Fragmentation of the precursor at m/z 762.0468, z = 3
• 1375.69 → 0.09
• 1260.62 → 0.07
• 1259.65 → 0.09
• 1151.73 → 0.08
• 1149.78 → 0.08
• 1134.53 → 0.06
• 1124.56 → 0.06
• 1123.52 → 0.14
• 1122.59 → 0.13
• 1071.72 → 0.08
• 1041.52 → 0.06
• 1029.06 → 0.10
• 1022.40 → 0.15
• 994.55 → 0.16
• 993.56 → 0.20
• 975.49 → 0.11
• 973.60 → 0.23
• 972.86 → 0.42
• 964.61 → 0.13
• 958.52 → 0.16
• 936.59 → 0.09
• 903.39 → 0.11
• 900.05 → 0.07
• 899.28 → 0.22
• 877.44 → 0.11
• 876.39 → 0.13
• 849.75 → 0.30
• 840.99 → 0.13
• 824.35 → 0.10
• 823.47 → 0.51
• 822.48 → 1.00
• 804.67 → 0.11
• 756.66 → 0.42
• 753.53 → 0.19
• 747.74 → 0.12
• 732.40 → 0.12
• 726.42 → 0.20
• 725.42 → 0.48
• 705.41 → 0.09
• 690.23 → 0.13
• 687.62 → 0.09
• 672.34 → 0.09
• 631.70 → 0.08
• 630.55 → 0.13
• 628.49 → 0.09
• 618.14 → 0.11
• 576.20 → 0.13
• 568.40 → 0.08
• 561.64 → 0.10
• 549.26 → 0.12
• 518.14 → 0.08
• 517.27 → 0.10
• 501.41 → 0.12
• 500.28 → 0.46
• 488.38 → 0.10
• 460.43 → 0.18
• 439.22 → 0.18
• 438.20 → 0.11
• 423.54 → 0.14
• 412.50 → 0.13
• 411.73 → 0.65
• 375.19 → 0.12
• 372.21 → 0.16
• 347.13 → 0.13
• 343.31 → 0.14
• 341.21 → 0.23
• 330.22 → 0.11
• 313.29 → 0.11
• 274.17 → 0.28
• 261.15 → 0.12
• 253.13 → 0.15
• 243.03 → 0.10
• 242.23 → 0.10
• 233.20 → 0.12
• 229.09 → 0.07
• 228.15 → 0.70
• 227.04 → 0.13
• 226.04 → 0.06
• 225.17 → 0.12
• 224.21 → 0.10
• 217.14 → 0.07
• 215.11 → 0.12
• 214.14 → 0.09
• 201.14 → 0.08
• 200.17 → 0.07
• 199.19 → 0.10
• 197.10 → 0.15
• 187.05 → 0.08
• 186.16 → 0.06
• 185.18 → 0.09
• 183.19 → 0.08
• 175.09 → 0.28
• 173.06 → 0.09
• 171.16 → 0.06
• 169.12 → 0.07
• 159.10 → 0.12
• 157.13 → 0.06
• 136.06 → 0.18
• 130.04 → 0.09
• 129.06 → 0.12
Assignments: 175.09 (y1+ +R), 274.17 (y2+ +V), 500.28 (y4+ +PE), 628.49 (y5+ +Q), 725.42 (y6+ +P), 822.48 (y7+ +P), 411.73 (y7++), 936.59 (y8+ +N), 993.56 (y9+ +G), 1122.59 (y10+ +E), 1259.65 (y11+ +H), 630.55 (y11++), 849.75 (y14++ +WHD), 899.28 (y15++ +V), 972.86 (y16++ +F), 1029.06 (y17++ +L), 228.15 (b3+ +GGL), 341.21 (b4+ +L), 171.16 (b4++), 157.13 (y1-H2O+), 975.49 (y9-H2O+), 159.10 (Imm-W), 501.41 (y4+ isotope), 726.42 (y6+ isotope), 823.47 (y7+ isotope), 994.55 (y9+ isotope), 1260.62 (y11+ isotope)
Plausible peptides:
1) GGLLFVWHDHEGNPPQPEVR | 99%
Elemental formula: C104H150N30O29 | Theoretical neutral mass: 2283.1185 Da | Precursor error: +0.0 ppm | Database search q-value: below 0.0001 | Source protein: 3-ketosteroid-9-alpha-monooxygenase, oxygenase component (kshA, A0R4R3) | Measured neutral mass: 2283.119 Da | Stretches of unproven order: G1-L3, W7-D9, P17-E18

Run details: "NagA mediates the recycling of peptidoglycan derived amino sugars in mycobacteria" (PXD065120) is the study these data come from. The sample was prepared from Mycolicibacterium smegmatis. Peptides were produced with trypsin as the protease. Run on Orbitrap Fusion. The fragment scans are low resolution (about ±0.5 m/z).